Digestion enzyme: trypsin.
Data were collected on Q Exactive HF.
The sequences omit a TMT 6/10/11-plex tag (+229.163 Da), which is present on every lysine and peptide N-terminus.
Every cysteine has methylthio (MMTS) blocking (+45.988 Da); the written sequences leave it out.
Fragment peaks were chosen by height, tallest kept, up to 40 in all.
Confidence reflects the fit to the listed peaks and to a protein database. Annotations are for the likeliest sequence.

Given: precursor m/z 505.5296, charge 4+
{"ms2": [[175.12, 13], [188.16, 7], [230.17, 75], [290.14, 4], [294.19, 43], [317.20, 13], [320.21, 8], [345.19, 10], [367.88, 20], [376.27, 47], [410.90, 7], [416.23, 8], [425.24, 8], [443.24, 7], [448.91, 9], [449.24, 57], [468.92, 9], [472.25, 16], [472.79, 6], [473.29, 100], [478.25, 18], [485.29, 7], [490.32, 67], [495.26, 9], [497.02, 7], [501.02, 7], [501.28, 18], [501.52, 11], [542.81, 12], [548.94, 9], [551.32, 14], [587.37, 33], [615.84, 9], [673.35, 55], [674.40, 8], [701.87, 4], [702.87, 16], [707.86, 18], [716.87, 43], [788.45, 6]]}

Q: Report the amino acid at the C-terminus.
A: Lysine [K].

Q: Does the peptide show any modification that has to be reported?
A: No, there is none to report.

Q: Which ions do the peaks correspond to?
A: 376.27: y1; 490.32: y2; 587.37: y3; 294.19: y3++; 674.40: y4; 551.32: b5++; 367.88: b5+++; 615.84: b6++; 410.90: b6+++; 673.35: b7++; 449.24: b7+++; 716.87: b8++; 478.25: b8+++; 473.29: y2-NH3; 485.29: b4-NH3++; 542.81: b5-NH3++; 707.86: b8-H2O++; 501.02: precursor-H2O++++; 501.28: precursor-NH3++++; 230.17: intact tag; 501.52: precursor-NH3++++ isotope

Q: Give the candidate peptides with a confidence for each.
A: KRNEDEDSPNK, 0.99